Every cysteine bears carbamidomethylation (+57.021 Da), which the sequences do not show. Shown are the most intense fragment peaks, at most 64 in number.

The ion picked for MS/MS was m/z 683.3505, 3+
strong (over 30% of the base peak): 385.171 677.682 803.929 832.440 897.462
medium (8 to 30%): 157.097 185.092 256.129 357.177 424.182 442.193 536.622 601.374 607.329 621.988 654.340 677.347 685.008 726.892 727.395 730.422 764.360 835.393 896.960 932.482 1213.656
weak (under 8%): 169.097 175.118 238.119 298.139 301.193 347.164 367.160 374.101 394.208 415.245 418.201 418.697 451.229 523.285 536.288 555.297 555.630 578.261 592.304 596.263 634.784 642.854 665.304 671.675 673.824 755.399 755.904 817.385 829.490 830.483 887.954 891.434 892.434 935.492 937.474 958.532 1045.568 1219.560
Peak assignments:
175.118  y1 +R
601.374  y5
301.193  y5++
730.422  y6 +E
829.490  y7 +V
415.245  y7++
958.532  y8 +E
1045.568  y9 +S
523.285  y9++
1213.656  y11 +PA
607.329  y11++
642.854  y12++ +A
726.892  y14++ +PA
755.399  y15++ +G
803.929  y16++ +P
832.440  y17++ +G
896.960  y18++ +E
932.482  y19++ +A
621.988  y19+++
654.340  y20+++ +P
185.092  b2 +SP
256.129  b3 +A
385.171  b4 +E
442.193  b5 +G
596.263  b7 +PG
764.360  b9 +PA
835.393  b10 +A
1219.560  b14
937.474  b20++
887.954  y18-H2O++
238.119  b3-H2O
367.160  b4-H2O
424.182  b5-H2O
578.261  b7-H2O
817.385  b10-H2O
157.097  a2
357.177  a4
677.347  p-H2O+++
677.682  p-NH3+++
169.097  int PA
298.139  int PAE
394.208  int PGPAA
727.395  y14++ iso1
755.904  y15++ iso1
897.462  y18++ iso1
Hits:
  SPAEGPGPAAPASEVEGQKLR - secure
PTMs: none
Calculated monoisotopic mass: 2047.0334 Da
Share of listed intensity explained: 89%
Protein: C-Jun-amino-terminal kinase-interacting protein 3 (MAPK8IP3, Q9UPT6)
Precursor neutral mass: 2047.030 Da
Order not fixed by the main ion series: P8-A9, P11-A12, G17-L20

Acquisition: Biological source: Homo sapiens. The technique used to fragment the peptides was HCD.